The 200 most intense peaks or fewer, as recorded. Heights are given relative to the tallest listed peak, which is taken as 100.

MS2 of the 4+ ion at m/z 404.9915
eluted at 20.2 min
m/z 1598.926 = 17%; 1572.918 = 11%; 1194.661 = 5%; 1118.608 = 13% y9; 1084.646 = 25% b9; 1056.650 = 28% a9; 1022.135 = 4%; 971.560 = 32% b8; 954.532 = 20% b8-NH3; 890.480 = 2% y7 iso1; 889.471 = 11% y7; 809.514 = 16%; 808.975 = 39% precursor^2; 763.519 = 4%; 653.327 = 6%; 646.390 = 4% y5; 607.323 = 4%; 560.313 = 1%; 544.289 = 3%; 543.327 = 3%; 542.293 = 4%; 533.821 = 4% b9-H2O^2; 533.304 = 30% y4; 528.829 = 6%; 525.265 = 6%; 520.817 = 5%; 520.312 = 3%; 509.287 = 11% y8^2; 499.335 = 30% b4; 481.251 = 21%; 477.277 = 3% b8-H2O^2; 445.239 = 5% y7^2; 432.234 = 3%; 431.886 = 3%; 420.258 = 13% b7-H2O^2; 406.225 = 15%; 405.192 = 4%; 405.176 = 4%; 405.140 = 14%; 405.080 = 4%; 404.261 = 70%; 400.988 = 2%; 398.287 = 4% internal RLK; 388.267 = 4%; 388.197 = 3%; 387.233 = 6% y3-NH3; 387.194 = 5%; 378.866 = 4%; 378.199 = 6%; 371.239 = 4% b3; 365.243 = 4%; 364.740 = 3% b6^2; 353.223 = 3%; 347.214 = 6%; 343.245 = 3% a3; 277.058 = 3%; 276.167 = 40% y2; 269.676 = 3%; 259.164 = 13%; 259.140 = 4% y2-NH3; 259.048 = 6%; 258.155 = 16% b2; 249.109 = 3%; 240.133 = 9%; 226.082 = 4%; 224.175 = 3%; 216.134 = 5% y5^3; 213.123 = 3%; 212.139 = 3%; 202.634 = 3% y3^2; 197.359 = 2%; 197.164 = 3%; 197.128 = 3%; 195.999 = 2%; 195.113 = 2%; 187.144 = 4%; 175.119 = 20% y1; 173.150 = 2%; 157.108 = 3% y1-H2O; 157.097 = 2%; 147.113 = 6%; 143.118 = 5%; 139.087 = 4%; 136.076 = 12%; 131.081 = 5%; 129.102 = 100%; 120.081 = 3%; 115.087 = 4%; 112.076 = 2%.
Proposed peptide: TRLKTKENLEKTR - near certain
Modifications: none
Calculated monoisotopic mass: 1615.9370 Da
Bonds covered: 10 of 12
Taxon: Homo sapiens
Observed mass: 1615.937 Da

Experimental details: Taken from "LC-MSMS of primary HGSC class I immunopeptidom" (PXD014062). The sample was prepared from Homo sapiens. Tumor homogenized in CHAPS lysis buffer; MHC class I peptides immunoprecipitated with W6/32 antibody beads, dried; nano-LC C18 56-min gradient on Q Exactive HF, data-dependent top-20 MS/MS. Experimental condition: material: ovarian tumor tissue; clinical group: high-grade serous ovarian carcinoma; extract: MHC class I immunoprecipitated peptides (W6/32). Sample preparation did not include digestion with a protease. Which instrument? Q Exactive HF.